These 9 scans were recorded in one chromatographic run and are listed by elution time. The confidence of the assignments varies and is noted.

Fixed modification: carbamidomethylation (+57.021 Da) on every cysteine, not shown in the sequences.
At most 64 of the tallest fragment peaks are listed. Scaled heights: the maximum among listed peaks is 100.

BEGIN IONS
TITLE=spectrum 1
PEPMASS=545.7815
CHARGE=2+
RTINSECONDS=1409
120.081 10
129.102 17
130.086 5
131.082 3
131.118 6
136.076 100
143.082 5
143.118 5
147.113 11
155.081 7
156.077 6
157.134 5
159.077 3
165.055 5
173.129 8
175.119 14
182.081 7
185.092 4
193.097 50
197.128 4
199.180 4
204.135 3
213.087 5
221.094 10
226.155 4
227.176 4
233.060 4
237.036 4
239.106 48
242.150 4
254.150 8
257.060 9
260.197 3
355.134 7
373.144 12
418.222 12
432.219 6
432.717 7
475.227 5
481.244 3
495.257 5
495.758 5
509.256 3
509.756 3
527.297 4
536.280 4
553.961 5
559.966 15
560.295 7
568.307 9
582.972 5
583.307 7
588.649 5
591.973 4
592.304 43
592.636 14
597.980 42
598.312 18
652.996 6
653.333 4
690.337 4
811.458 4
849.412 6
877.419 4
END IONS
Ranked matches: no peptide assigned

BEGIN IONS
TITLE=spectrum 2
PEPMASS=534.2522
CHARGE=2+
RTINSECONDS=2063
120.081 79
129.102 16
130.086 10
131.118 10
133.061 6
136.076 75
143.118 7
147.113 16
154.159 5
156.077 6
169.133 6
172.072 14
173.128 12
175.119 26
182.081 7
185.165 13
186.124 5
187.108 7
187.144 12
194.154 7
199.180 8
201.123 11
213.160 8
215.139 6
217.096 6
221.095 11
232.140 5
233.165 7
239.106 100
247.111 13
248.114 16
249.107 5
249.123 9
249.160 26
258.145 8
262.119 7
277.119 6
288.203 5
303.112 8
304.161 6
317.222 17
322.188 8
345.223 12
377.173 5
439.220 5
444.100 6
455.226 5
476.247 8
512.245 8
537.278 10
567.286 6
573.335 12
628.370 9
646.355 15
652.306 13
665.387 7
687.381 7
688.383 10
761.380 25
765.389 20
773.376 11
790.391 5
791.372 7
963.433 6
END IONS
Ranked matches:
1. NGMLDQSFR (strong)
Mass error: +3.1 ppm
Share of listed intensity explained: 21%
Species: Homo sapiens
What each peak is: 120.081 (imm(F)), 172.072 (b2), 175.119 (y1), 303.112 (b3), 322.188 (y2), 537.278 (y4), 652.306 (y5), 765.389 (y6)

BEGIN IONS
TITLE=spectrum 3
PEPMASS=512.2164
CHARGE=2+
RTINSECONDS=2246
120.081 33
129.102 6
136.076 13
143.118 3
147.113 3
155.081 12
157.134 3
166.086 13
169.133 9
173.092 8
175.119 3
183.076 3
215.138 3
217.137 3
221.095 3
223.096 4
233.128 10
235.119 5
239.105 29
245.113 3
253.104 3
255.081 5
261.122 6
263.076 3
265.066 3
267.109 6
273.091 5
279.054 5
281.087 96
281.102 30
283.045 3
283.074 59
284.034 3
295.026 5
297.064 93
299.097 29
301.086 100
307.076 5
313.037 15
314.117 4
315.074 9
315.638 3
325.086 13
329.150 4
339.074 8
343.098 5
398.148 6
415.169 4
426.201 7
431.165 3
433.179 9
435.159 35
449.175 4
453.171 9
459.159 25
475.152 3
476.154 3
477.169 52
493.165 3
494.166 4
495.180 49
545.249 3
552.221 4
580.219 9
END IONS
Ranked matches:
1. EAMEHPYF (weak)
What each peak is: 120.081 (imm(F)), 136.076 (imm(Y)), 166.086 (y1), 173.092 (a2), 183.076 (b2-H2O), 314.117 (b3-H2O), 329.150 (y2), 426.201 (y3), 545.249 (y4-H2O), 580.219 (b5-H2O)

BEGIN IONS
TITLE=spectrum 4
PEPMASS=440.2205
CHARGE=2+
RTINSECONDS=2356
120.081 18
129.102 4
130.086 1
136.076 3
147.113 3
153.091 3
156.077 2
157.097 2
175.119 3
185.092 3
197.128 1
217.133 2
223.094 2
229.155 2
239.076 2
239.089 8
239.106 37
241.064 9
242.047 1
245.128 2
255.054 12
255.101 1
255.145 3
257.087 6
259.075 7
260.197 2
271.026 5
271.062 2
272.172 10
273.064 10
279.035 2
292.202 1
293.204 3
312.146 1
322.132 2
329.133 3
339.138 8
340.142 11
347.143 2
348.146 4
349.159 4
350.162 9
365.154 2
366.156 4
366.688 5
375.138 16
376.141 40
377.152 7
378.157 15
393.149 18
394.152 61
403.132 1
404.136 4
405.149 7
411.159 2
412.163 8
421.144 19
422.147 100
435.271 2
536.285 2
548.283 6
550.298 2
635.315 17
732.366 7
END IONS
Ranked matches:
1. FPSFEPR (moderate)
What each peak is: 120.081 (imm(F)), 175.119 (y1), 217.133 (a2), 245.128 (b2), 255.145 (y2-NH3), 272.172 (y2), 366.688 (y6^2), 548.283 (y4), 635.315 (y5), 732.366 (y6)

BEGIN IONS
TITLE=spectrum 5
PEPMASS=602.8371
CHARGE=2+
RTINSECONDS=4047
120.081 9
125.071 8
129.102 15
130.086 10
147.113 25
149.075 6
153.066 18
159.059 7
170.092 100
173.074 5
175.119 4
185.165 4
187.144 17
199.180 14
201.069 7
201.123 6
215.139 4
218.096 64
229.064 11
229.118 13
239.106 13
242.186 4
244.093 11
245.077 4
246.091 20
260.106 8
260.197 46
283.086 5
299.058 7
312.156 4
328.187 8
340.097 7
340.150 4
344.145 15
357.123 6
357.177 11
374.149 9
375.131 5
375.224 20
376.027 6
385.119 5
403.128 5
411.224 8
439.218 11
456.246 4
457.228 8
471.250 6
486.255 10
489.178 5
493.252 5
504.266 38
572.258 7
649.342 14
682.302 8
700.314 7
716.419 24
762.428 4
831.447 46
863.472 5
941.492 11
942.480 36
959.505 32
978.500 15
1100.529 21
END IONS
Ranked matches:
1. IIDTLGVGGFGR (strong)
Mass error: -1.3 ppm
Share of listed intensity explained: 8%
Species: Homo sapiens
What each peak is: 120.081 (imm(F)), 175.119 (y1), 199.180 (a2), 493.252 (y5), 649.342 (y7), 762.428 (y8), 863.472 (y9), 978.500 (y10)

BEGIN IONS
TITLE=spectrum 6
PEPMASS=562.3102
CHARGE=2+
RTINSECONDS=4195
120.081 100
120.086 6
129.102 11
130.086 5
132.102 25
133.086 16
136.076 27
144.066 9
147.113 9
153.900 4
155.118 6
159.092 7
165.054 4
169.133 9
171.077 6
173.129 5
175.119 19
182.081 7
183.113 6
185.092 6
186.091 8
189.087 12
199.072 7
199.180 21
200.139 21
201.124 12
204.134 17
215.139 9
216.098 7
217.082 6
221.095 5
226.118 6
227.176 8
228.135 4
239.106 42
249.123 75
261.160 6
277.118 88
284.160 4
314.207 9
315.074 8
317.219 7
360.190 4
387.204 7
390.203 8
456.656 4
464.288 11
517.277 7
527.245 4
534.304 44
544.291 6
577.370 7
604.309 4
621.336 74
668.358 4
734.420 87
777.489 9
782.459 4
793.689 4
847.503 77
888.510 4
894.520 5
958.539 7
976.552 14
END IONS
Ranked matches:
1. FEILSPVYR (very strong)
Mass error: -1.3 ppm
Share of listed intensity explained: 66%
Species: Homo sapiens
What each peak is: 120.081 (imm(F)), 136.076 (imm(Y)), 173.129 (internal LS-CO), 175.119 (y1), 183.113 (internal LS-H2O), 185.092 (internal SP), 199.180 (internal IL-CO), 201.124 (internal LS), 227.176 (internal IL), 249.123 (a2), 277.118 (b2), 284.160 (internal SPV), 314.207 (internal ILS), 360.190 (internal PVY), 390.203 (b3), 517.277 (y4-NH3), 534.304 (y4), 604.309 (y5-NH3), 621.336 (y5), 734.420 (y6), 847.503 (y7), 958.539 (y8-H2O), 976.552 (y8)

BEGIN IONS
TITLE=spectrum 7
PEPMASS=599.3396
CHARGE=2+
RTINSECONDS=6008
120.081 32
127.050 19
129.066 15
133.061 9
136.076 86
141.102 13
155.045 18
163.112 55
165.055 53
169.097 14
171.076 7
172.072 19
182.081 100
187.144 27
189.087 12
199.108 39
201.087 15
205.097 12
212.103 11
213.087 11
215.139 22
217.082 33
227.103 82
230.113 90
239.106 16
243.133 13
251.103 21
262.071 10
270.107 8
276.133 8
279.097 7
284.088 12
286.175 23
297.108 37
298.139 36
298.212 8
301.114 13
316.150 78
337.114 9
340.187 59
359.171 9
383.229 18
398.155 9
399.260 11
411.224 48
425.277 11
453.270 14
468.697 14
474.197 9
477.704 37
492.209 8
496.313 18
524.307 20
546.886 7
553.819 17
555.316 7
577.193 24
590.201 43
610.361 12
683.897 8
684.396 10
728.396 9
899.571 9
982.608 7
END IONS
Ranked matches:
1. TIAIIAEGIPEA (weak)
What each peak is: 187.144 (a2), 201.087 (y2-H2O), 215.139 (b2), 286.175 (b3), 298.139 (y3-H2O), 316.150 (y3), 399.260 (b4), 411.224 (y4-H2O)

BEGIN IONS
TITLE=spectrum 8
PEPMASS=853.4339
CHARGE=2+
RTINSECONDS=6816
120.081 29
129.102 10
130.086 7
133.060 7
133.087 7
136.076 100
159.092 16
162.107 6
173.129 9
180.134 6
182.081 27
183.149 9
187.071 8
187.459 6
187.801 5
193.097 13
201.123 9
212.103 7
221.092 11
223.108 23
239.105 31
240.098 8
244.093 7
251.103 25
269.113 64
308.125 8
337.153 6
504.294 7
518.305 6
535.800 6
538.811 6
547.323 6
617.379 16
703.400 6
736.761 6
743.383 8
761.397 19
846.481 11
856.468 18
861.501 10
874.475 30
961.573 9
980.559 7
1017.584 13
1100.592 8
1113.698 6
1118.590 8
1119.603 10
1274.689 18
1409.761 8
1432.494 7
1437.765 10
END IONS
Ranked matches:
1. EGAPLGVHLPFVGYSY (strong)
Mass error: +1.2 ppm
Share of listed intensity explained: 65%
Species: Homo sapiens
What each peak is: 120.081 (imm(F)), 136.076 (imm(Y)), 182.081 (y1), 187.071 (b2), 193.097 (internal GY-CO), 221.092 (internal GY), 240.098 (b3-H2O), 251.103 (y2-H2O), 269.113 (y2), 308.125 (internal GYS), 337.153 (b4-H2O), 504.294 (internal PLGVH), 617.379 (internal PLGVHL), 743.383 (b8-H2O), 761.397 (b8), 846.481 (a9), 856.468 (b9-H2O), 874.475 (b9), 1100.592 (b11-H2O), 1118.590 (b11), 1119.603 (b11 13C), 1274.689 (b13), 1409.761 (a14), 1437.765 (b14)

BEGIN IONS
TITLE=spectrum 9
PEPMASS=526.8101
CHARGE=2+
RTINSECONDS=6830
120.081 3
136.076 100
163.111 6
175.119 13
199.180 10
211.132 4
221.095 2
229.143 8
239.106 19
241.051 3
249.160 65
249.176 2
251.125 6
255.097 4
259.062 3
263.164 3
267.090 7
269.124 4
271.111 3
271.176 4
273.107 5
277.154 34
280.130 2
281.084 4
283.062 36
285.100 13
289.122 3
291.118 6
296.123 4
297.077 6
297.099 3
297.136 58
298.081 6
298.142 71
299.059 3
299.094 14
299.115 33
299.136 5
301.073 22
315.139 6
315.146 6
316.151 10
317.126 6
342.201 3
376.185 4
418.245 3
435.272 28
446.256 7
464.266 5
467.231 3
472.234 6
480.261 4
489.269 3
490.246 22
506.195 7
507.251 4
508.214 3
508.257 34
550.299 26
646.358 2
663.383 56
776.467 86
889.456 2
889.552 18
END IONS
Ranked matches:
1. YLILDFLR (very strong)
Mass error: -0.9 ppm
Share of listed intensity explained: 47%
What each peak is: 120.081 (imm(F)), 136.076 (imm(Y)), 175.119 (y1), 249.160 (a2), 271.176 (y2-NH3), 277.154 (b2), 342.201 (internal ILD), 376.185 (internal LDF), 418.245 (y3-NH3), 435.272 (y3), 489.269 (internal ILDF), 550.299 (y4), 646.358 (y5-NH3), 663.383 (y5), 776.467 (y6), 889.552 (y7)

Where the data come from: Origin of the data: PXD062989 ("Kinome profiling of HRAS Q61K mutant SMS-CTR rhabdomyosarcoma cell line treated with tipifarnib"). Material from Homo sapiens was analysed. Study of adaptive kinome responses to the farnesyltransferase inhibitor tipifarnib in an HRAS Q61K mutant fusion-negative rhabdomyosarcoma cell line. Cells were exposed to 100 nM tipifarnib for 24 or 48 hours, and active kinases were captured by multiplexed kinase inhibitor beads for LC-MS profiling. Cell lysates (1 mg protein) enriched on multiplexed kinase inhibitor beads, eluted, reduced/alkylated, trypsin digested, C18 desalted; 120-min nanoLC gradient on 25 cm EASY-Spray C18, Orbitrap Exploris 480 DDA HCD. Recorded for this sample: strain: SMS-CTR; material: rhabdomyosarcoma cell line; genotype: HRAS Q61K mutant; extract: multiplexed kinase inhibitor bead enrichment. The digest was prepared with trypsin. Peptides were fragmented with HCD.